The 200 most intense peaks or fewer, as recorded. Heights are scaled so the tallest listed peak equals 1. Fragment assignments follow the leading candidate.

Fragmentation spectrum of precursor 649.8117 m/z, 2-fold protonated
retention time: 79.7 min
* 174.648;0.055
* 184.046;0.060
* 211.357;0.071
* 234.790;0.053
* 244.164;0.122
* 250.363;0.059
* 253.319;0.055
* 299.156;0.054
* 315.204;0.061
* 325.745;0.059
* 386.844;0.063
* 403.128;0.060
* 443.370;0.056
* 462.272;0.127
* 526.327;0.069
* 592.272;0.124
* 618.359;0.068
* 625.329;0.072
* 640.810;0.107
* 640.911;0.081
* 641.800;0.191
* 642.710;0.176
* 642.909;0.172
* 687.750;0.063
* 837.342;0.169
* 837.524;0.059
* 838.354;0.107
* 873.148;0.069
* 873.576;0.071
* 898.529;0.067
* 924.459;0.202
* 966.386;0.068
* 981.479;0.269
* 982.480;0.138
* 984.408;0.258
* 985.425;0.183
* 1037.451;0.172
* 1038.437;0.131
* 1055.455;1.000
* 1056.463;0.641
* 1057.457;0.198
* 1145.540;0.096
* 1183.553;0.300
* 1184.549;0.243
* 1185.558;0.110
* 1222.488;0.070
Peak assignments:
y2: 244.164
y3: 315.204
y4: 462.272
y5: 625.329
y9: 924.459
y10: 981.479
b9: 837.342
b10: 984.408
b11: 1055.455
b12: 1183.553
b12^2: 592.272
b11-18: 1037.451
b11-17: 1038.437
precursor-18^2: 640.810
y10 13C: 982.480
b11 13C: 1056.463
b12 13C: 1184.549
b12 13C2: 1185.558
Best hit: GPYGGGGQYFAKP, probability 99%
Modifications: none; Mass error: -0.2 ppm; Explained intensity: 63%; Residues the ladder does not order: G1-Y3, G5-Q8

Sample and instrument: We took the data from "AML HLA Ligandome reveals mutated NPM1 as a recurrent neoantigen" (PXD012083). Species: Homo sapiens. Experimental condition: material: peripheral blood mononuclear cells; clinical group: acute myeloid leukemia; extract: HLA-bound peptides (immunoprecipitation). The peptides were measured without protease digestion. Fragmentation method: CID.